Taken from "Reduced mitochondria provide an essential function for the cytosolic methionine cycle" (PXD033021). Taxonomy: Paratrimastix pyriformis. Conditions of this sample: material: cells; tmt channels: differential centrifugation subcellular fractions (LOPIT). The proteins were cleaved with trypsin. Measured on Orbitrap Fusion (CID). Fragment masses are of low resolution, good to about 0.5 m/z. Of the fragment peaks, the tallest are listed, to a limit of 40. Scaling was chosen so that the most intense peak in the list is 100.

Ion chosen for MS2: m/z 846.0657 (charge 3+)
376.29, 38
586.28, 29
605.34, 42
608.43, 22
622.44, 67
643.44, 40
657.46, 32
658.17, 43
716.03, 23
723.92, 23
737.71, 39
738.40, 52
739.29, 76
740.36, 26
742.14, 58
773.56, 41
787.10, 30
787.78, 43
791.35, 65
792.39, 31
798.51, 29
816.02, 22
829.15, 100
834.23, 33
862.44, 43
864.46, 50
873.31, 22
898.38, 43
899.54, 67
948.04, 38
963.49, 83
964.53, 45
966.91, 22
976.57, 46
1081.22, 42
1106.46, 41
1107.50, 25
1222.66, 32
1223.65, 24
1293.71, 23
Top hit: [TMT6plex]-AYC[Carbamidomethyl]DYGFHAC[Carbamidomethyl]VTAWNDK[TMT6plex] (confident, 99%)
Modifications: a TMT 6/10/11-plex tag on the N-terminus, carbamidomethylation on C3, carbamidomethylation on C10 and a TMT 6/10/11-plex tag on K17 | Elemental formula: C108[13C]8H164N26[15N]2O32S2 | Precursor error: +1.4 ppm | Backbone bonds with an ion: 10 of 16 | Stretches of unproven order: A1-D4, Y5-F7, N15-D16
Fragment annotation:
* 376.29 = y1
* 605.34 = y3
* 622.44 = b8^2
* 658.17 = b9^2
* 716.03 = y10^2
* 737.71 = b10^2
* 739.29 = b4
* 740.36 = b4 iso1
* 787.78 = b11^2
* 791.35 = y4
* 792.39 = y4 iso1
* 862.44 = y5
* 864.46 = b13-H2O^2
* 873.31 = b13^2
* 899.54 = y13^2
* 963.49 = y6
* 964.53 = y6 iso1
* 966.91 = b14^2
* 1081.22 = b16^2
* 1106.46 = b7
* 1107.50 = b7 iso1
* 1222.66 = y8
* 1223.65 = y8 iso1
* 1293.71 = y9